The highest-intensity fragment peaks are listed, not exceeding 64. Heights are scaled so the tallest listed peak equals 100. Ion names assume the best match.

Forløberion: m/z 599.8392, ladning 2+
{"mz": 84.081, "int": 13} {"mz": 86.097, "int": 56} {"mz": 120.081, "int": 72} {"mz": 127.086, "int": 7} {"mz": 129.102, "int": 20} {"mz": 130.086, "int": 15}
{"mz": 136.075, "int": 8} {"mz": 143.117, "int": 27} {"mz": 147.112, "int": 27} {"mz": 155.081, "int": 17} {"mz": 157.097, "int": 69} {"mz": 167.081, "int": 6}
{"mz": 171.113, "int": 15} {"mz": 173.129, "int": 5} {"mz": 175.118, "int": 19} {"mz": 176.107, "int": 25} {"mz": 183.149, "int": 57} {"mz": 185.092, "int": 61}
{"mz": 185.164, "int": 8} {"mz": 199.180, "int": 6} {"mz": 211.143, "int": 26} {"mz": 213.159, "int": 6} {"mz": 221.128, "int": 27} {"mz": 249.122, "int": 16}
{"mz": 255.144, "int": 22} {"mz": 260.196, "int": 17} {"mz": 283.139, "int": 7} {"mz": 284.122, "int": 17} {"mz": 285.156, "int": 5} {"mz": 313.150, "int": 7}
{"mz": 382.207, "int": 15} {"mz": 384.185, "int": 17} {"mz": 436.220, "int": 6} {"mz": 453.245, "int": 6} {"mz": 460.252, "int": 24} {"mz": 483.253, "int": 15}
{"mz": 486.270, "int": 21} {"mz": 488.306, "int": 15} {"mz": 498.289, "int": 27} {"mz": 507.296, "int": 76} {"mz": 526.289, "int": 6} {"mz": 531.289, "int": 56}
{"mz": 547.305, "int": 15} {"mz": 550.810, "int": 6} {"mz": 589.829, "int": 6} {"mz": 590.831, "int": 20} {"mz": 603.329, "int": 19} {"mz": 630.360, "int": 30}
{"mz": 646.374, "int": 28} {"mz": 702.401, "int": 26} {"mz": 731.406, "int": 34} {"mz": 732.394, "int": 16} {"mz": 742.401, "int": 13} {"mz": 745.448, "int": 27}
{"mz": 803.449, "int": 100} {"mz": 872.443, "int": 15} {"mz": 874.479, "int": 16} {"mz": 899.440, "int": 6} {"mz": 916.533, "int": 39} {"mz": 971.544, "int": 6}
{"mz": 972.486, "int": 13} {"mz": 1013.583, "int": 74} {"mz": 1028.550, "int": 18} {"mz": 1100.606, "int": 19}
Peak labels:
147.112	y1 +K
260.196	y2 +L
547.305	y5 +SEA
646.374	y6 +V
745.448	y7 +V
874.479	y8 +E
971.544	y9 +P
486.270	y9++
1028.550	y10 +G
171.113	b2 +GI
129.102	y1-H2O
130.086	y1-NH3
436.220	b5-H2O
143.117	a2
590.831	precursor-H2O++
284.122	internal GPE
84.081	imm. K-NH3
86.097	imm. L/I
Leading candidate: GIGPEVVSEALK
Chance of being right: 0.99
Competing matches: -
Formula: C53H91N13O18
Intensity explained: 24%
Bond coverage: 8 of 11
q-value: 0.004
Protein match: 3-isopropylmalate dehydrogenase (leuB, A0A9R0U733)
Protein's organism: Amycolatopsis mediterranei
Observed mass: 1197.664 Da
Residues the ladder does not order: G1-I2, S8-A10
Looks chimeric with: PSPLTVDEVLK [z=2] - b2 185.092, y4 488.306, y5 603.329, y6 702.401, y7 803.449, y8 916.533, y9 1013.583

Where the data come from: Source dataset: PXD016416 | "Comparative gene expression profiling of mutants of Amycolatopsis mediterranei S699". Sampled organism(s): Amycolatopsis mediterranei S699. Sample conditions: material: cells. Proteins were subjected to digestion with trypsin. Note that the instrument was Q Exactive.